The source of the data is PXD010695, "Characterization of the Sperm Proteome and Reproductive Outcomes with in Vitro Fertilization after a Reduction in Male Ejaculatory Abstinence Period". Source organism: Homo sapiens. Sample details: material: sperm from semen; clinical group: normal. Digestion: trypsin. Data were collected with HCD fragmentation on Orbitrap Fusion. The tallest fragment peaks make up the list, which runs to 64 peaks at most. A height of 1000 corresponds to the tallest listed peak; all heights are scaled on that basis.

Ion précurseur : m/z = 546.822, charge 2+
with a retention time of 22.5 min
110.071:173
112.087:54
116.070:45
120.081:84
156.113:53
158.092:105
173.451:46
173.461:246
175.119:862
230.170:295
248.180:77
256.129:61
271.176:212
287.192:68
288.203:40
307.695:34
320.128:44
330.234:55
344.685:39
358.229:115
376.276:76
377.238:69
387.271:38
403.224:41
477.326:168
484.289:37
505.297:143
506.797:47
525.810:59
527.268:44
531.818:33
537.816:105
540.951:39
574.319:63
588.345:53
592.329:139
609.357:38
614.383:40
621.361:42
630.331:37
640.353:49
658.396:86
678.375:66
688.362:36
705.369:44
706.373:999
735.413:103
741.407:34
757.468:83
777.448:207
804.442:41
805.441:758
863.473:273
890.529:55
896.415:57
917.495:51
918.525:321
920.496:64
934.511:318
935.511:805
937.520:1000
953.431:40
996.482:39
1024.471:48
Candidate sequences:
1. (+229.16)-GAFSNVLR	99%
Chemical formula: C46[13C]4H82N13[15N]O13
Theoretical neutral mass: 1091.6290 Da
Bonds covered: 7 of 7
Precursor neutral mass: 1091.629 Da
Order taken from the database: none
Labelled peaks:
m/z 175.119: y1
m/z 288.203: y2
m/z 387.271: y3
m/z 588.345: y5
m/z 735.413: y6
m/z 287.192: b1
m/z 358.229: b2
m/z 505.297: b3
m/z 592.329: b4
m/z 706.373: b5
m/z 805.441: b6
m/z 918.525: b7
m/z 158.092: y1-NH3
m/z 271.176: y2-NH3
m/z 484.289: y4-NH3
m/z 574.319: b4-H2O
m/z 688.362: b5-H2O
m/z 330.234: a2
m/z 678.375: a5
m/z 777.448: a6
m/z 890.529: a7
m/z 537.816: p-H2O 2+
m/z 112.087: R-NH3 immonium
m/z 120.081: F immonium
m/z 230.170: tag ion